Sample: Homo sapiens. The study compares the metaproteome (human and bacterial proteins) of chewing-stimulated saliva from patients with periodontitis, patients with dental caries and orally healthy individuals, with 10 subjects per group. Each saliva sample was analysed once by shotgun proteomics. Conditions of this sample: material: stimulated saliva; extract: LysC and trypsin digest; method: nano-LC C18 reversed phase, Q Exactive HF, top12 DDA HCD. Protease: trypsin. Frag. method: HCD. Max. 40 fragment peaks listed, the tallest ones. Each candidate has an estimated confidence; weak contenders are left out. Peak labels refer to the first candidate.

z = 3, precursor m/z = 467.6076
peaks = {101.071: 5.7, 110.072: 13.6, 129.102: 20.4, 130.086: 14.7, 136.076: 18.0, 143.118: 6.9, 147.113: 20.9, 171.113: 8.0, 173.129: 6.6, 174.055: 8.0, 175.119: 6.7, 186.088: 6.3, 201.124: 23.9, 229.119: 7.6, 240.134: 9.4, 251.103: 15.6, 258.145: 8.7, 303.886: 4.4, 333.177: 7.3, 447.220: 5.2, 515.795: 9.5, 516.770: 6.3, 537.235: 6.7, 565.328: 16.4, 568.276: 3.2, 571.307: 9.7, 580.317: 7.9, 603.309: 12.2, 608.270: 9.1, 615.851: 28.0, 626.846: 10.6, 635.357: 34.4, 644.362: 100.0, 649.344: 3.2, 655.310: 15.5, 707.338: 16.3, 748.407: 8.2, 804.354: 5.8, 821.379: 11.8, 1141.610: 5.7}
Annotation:
147.113: y1
333.177: y3
447.220: y4
515.795: y8(2+)
565.328: y9(2+)
615.851: y10(2+)
644.362: y11(2+)
171.113: b2
129.102: y1-H2O
130.086: y1-NH3
258.145: y2-H2O
635.357: y11-H2O(2+)
143.118: a2
173.129: int(TV-CO)
201.124: int(TV)
Candidate: LGTVIRKWNGEK
Probability: 99%
Modified residues: none
Monoisotopic mass: 1399.7936 Da
Observed mass: 1399.801 Da
Order taken from the database: I5-W8, G10-E11